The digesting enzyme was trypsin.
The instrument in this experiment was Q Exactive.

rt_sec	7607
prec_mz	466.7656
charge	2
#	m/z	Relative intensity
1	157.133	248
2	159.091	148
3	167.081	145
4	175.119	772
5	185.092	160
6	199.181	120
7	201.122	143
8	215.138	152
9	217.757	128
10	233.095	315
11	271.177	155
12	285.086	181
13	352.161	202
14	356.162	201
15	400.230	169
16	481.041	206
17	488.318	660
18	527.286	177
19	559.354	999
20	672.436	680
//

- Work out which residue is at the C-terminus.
  That is arginine (R).

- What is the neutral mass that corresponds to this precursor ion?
  By the relation M = (m/z − 1.00728) × 2, M is 931.517 Da.

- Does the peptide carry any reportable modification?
  No modifications to list.

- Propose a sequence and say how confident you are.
  EMLASILR
ID confidence: secure, 99%

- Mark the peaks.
  559.354 y5, 175.119 y1, 672.436 y6, 488.318 y4, 233.095 a2, 356.162 b3-H2O, 271.177 y2-NH3, 201.122 SI internal

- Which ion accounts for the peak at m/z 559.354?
  The peak at m/z 559.354 comes from y5, that is, the last 5 residues (ASILR), charge 1+.

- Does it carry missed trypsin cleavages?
  None.

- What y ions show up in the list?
  y1, y4, y5 and y6.